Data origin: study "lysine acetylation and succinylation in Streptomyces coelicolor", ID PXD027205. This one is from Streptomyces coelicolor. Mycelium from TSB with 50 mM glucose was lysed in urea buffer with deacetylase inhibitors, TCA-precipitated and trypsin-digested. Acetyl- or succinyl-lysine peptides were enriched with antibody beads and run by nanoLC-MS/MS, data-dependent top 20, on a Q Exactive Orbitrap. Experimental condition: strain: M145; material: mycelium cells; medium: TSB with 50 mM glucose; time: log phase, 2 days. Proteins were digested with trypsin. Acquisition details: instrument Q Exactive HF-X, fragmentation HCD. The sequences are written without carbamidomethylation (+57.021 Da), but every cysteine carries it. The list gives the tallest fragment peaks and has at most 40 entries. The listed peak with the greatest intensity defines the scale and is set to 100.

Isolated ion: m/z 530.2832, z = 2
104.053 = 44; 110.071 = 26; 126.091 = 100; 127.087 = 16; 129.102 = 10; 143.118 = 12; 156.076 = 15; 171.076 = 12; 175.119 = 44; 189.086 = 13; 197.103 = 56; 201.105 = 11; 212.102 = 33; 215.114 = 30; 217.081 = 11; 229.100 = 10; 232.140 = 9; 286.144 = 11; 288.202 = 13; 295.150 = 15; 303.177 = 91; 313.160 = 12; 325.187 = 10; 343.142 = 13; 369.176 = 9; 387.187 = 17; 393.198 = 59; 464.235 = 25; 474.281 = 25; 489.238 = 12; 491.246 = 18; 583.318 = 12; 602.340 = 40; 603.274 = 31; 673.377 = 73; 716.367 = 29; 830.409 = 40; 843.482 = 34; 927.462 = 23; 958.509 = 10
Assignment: TDK(ac)AQWLR
Match confidence: secure, 99%
Calculated mass: 1058.5509 Da | Bond coverage: 7 of 7 | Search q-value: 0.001 | Organism: Streptomyces coelicolor
Peak identities: {"175.119": "y1", "288.202": "y2", "474.281": "y3", "602.340": "y4", "673.377": "y5", "843.482": "y6", "958.509": "y7", "217.081": "b2", "387.187": "b3", "369.176": "b3-H2O", "189.086": "a2", "126.091": "imm(K(ac)-NH3)", "143.118": "imm(K(ac))"}